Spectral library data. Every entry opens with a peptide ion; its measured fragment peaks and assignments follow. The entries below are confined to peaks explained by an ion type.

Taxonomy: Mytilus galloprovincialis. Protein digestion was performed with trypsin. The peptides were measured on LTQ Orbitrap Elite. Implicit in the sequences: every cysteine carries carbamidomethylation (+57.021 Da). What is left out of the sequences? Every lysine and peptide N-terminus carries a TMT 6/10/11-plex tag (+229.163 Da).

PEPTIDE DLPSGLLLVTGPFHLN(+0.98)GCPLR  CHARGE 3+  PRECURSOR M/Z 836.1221
BEGIN PEAKS
110.070 (191) immonium H;
175.118 (102) y1;
183.147 (49) int(LP-CO);
199.179 (27) int(LL-CO);
211.143 (25) int(LP);
223.154 (43) int(HL-CO);
227.174 (23) int(LL);
230.168 (82) cleaved tag;
242.111 (38) int(PSG);
251.149 (39) int(HL);
271.175 (31) y2-NH3;
345.194 (269) b1;
355.195 (54) int(LPSG);
366.175 (36) int(HLN(+0.98));
368.226 (160) y3-NH3;
385.253 (76) y3;
430.282 (126) a2;
439.206 (22) int(GPFH);
458.277 (353) b2;
468.280 (22) int(PSGLL);
545.282 (23) y4;
555.328 (45) b3;
602.303 (595) y5;
642.361 (63) b4;
667.315 (40) int(PFHLN(+0.98)G);
671.390 (56) a5;
681.373 (44) b5-H2O;
699.382 (993) b5;
717.330 (216) y6;
784.471 (362) a6;
812.465 (999) b6;
830.412 (294) y7;
897.551 (73) a7;
925.548 (494) b7;
950.444 (28) y8-NH3;
967.471 (227) y8;
1010.636 (25) a8;
1038.631 (173) b8;
1114.529 (39) y9;
1137.692 (29) b9;
1211.588 (167) y10;
1268.606 (155) y11;
1369.657 (253) y12;
1468.721 (61) y13;
1581.808 (69) y14
END PEAKS
Confidence in the match: 0.99